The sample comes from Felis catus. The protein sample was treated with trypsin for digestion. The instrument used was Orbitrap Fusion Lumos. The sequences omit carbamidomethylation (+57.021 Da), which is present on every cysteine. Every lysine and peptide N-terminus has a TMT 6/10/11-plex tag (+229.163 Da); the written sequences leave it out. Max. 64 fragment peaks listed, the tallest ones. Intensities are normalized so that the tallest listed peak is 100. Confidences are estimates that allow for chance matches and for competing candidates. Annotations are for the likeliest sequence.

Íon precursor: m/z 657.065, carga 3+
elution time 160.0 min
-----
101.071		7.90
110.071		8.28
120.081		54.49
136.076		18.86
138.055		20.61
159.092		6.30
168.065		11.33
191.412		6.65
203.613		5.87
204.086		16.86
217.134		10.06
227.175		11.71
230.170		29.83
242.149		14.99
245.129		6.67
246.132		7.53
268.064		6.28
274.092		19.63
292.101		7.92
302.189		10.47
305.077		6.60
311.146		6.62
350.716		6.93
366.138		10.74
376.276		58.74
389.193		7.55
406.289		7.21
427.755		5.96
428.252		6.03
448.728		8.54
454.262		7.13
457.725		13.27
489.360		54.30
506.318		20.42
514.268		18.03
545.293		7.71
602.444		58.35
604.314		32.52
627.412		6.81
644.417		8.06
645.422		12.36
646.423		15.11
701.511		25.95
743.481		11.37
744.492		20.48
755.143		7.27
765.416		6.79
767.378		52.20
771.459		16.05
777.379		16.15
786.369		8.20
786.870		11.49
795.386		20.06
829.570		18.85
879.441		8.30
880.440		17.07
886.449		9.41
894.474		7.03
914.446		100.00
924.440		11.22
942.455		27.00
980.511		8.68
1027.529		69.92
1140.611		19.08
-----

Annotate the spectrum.
376.276 = y1 | 489.360 = y2 | 602.444 = y3 | 701.511 = y4 | 829.570 = y5 | 604.314 = b4 | 767.378 = b5 | 914.446 = b6 | 1027.529 = b7 | 1140.611 = b8 | 886.449 = a6 | 227.175 = internal LL | 242.149 = internal LQ | 101.071 = immonium Q | 120.081 = immonium F | 136.076 = immonium Y | 230.170 = cleaved tag

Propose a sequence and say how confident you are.
TASDYFLLQVLLK (0.99)

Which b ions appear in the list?
b4, b5, b6, b7 and b8.

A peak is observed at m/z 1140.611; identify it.
mz=1140.611; ion=b8; description=the first 8 residues (TASDYFLL), charge 1+